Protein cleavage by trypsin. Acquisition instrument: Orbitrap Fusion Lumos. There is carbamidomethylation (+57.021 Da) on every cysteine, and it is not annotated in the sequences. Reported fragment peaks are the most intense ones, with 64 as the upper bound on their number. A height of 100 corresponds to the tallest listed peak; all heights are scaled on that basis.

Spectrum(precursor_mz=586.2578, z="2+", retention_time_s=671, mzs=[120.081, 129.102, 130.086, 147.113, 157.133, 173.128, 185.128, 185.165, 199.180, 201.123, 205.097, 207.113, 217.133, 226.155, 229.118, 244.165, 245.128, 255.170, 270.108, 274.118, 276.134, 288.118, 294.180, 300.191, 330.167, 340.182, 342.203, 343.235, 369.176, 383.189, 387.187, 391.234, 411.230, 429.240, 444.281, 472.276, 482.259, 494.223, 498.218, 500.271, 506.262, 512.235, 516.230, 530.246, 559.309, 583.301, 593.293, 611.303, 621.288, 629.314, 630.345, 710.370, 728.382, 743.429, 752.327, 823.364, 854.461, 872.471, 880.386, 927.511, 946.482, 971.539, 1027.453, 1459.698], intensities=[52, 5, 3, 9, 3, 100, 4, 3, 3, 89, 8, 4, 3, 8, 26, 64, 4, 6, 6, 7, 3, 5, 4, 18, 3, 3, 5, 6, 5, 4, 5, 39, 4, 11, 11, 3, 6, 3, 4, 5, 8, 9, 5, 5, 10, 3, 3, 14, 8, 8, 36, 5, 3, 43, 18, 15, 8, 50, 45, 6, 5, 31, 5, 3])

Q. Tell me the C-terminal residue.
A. Lysine, symbol K.

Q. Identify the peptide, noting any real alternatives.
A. GSFGAMDDPFK, 99%

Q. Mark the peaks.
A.
120.081	imm. F
129.102	y1-H2O
130.086	y1-NH3
147.113	y1
274.118	b3-H2O
276.134	int(FGA)
294.180	y2
391.234	y3
506.262	y4
621.288	y5
752.327	y6
823.364	y7
880.386	y8
1027.453	y9

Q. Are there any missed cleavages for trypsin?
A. No site was missed.

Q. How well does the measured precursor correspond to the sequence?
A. Expected m/z 586.2581; deviation -0.4 ppm.